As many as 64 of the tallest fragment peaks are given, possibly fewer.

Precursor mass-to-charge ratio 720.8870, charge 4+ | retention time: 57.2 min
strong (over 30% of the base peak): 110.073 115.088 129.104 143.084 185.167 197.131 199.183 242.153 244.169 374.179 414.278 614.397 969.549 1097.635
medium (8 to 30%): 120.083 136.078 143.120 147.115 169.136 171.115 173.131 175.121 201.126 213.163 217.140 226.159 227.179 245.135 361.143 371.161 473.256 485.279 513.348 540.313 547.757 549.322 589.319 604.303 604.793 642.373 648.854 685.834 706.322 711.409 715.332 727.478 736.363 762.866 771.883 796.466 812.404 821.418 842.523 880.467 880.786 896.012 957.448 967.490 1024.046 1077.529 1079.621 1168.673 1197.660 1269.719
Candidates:
1. AAVLN[+0.9840]DLHFESLHYTAPGTDLTVGLPK | toss-up
2. AAVLNDLHFESLHYTAPGTDLTVGLPK as its M+1 isotope | long shot
Either deamidation, or the instrument picked a heavier isotope.
Marked peaks, assuming the first: y2 = 244.169, b2 = 143.084, b3 = 242.153, a2 = 115.088, y11 = 1097.635, y6 = 614.397, imm(H) = 110.073, y1-H2O = 129.104, internal-VL-CO = 185.167, y4 = 414.278, y11^2 = 549.322, internal-PGTD = 371.161, imm(Y) = 136.078, internal-SL = 201.126, y5 = 513.348, y1 = 147.115, y24^3 = 880.467, internal-VL = 213.163, y13 = 1269.719, y2-H2O = 226.159, internal-AV-CO = 143.120, y7 = 727.478, internal-SL-CO = 173.131, y11-H2O = 1079.621, internal-AV = 171.115, b20^2 = 1077.529, y12 = 1168.673, imm(F) = 120.083, y11-H2O^2 = 540.313

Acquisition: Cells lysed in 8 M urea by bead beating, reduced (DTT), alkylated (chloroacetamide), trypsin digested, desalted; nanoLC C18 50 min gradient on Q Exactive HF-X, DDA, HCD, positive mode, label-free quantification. The sample: material: bacterial cells; medium: meat simulation medium; time: exponential growth phase. The enzyme used for digestion was trypsin. Precursors were fragmented using HCD; instrument: Q Exactive HF-X.